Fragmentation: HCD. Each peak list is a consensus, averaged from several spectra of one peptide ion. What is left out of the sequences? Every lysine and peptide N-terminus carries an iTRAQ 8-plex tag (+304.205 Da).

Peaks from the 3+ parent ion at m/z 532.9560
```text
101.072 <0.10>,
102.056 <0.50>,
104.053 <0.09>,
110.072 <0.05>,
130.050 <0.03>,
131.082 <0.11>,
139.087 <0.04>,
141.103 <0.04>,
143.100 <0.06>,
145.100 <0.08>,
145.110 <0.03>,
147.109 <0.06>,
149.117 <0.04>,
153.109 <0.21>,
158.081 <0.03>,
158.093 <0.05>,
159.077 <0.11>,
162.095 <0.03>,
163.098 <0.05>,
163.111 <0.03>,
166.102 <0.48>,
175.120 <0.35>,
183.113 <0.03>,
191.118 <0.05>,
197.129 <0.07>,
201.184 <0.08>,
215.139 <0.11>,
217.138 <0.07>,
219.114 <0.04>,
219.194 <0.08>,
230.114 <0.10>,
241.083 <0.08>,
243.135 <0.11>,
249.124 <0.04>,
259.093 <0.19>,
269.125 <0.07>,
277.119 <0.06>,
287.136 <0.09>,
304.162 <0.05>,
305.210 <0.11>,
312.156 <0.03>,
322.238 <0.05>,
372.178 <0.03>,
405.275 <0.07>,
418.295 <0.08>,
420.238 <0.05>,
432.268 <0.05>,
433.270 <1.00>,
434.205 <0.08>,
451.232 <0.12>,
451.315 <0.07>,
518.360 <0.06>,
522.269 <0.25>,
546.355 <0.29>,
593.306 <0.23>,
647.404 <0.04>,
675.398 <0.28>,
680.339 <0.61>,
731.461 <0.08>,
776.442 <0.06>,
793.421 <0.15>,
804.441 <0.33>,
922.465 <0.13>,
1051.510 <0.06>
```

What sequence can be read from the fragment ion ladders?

The precursor sits at m/z 532.9560 with charge 3+, so the neutral mass is 1595.846 Da.

Reading the y ions from the C-terminus, with water plus a proton (19.018) as the start:
y1 175.120: +156.102 = R
y2 304.162: +129.042 = E
y3 451.232: +147.070 = F
y4 522.269: +71.037 = A
y5 593.306: +71.037 = A
y6 680.339: +87.033 = S
y7 793.421: +113.082 = L/I
y8 922.465: +129.044 = E
y9 1051.510: +129.045 = E
Difference between MH+ and the last y ion: 545.34 = a gap that could be L/I + Q, after taking off the terminal +304.21

b fragments, read from the N-terminus, starting with one proton (1.007):
b1 433.270: +432.263 = Q with the terminal +304.21
b2 546.355: +113.085 = L/I
b3 675.398: +129.043 = E
b4 804.441: +129.043 = E

The peptide comes out as QIEEISAAFER, calculated mass 1595.846 Da. The masses do not tell L from I, so that choice is not read from the ladders.

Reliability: very high
Explained peaks: 101.072 is Q immonium, 102.056 is E immonium, 131.082 is SA-CO internal, 158.093 is y1-NH3+, 159.077 is SA internal, 175.120 is y1+, 191.118 is AF-CO internal, 215.139 is IE-CO internal, 219.114 is AF internal, 230.114 is SAA internal, 241.083 is EE-H2O internal, 243.135 is IE internal, 249.124 is FE-CO internal, 259.093 is EE internal, 277.119 is FE internal, 287.136 is y2-NH3+, 304.162 is y2+, 305.210 is tag ion, 372.178 is IEE internal, 405.275 is a1+, 433.270 is b1+, 434.205 is y3-NH3+, 451.232 is y3+, 518.360 is a2+, 522.269 is y4+, 546.355 is b2+, 593.306 is y5+, 647.404 is a3+, 675.398 is b3+, 680.339 is y6+, 776.442 is a4+, 793.421 is y7+, 804.441 is b4+, 922.465 is y8+, 1051.510 is y9+